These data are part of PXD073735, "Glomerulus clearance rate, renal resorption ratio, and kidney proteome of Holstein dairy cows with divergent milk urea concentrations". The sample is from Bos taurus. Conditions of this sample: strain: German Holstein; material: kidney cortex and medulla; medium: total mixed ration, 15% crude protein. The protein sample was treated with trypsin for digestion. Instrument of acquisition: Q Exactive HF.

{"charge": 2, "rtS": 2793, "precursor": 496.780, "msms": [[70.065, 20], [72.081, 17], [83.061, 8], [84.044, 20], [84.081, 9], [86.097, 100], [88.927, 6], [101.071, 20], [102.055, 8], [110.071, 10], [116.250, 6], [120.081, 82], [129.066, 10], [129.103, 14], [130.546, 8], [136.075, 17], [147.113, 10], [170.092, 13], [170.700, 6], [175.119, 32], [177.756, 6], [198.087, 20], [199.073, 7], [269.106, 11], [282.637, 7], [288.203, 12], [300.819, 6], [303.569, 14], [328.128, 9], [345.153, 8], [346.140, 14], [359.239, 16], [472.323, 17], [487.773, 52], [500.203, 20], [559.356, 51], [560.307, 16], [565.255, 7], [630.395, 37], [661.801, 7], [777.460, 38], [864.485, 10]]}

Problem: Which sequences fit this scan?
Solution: QSFASLALR
Conf.: 0.99

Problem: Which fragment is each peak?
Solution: imm L/I 86.097, imm F 120.081, parent-H2O^2+ 487.773, y5 559.356, y7 777.460, y6 630.395, y1 175.119, a1 101.071, imm Q-NH3 84.044, b2-H2O 198.087, y4 472.323, y3 359.239, b3-NH3 346.140, y2 288.203, y8 864.485, b3-H2O 345.153, b2-NH3 199.073

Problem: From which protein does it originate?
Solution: Ankyrin 3 (ANK3, A0AAA9RXF1), residues 1458 to 1466.

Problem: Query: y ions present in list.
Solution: y1, y2, y3, y4, y5, y6, y7 and y8.